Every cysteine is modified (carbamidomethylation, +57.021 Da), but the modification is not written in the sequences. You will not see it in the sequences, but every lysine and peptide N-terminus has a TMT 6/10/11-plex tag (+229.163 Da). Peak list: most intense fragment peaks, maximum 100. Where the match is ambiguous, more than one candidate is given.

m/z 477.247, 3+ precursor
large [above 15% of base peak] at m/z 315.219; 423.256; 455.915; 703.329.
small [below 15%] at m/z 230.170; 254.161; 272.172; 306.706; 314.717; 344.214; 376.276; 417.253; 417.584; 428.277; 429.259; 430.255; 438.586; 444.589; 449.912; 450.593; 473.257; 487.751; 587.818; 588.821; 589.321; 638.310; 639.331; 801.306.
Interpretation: NEM[+15.9949]T[+79.9663]PRK - 0.95
Modified residues: oxidation on M3 and phosphorylation on T4; Theoretical neutral mass: 1428.7202 Da; Explained intensity: 70%; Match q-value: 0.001; Observed mass: 1428.719 Da
Assigned peaks: 315.219: y3^2, 703.329: b4-H3PO4, 455.915: precursor-CH4SO^3, 376.276: y1, 230.170: whole tag, 444.589: precursor-H3PO4^3, 801.306: b4, 430.255: y5-H3PO4^2, 254.161: internal PR, 344.214: b1, 306.706: y3-NH3^2, 473.257: b2

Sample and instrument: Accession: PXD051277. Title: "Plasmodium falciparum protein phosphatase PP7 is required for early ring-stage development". This one is from Plasmodium falciparum 3D7. Sample conditions: strain: 3D7 DiCre PP7-HA:loxP; material: schizonts (saponin-lysed parasite pellet); medium: RPMI 1640 with Albumax II in human erythrocytes; extract: SMOAC phosphopeptide enrichment, basic reversed-phase fractionation; tmt channels: vehicle (DMSO) vs rapamycin-induced PP7 disruption, 5 each; fraction: fraction 4. Peptides were generated by digestion with trypsin. Instrument: Orbitrap Eclipse (fragmentation by CID).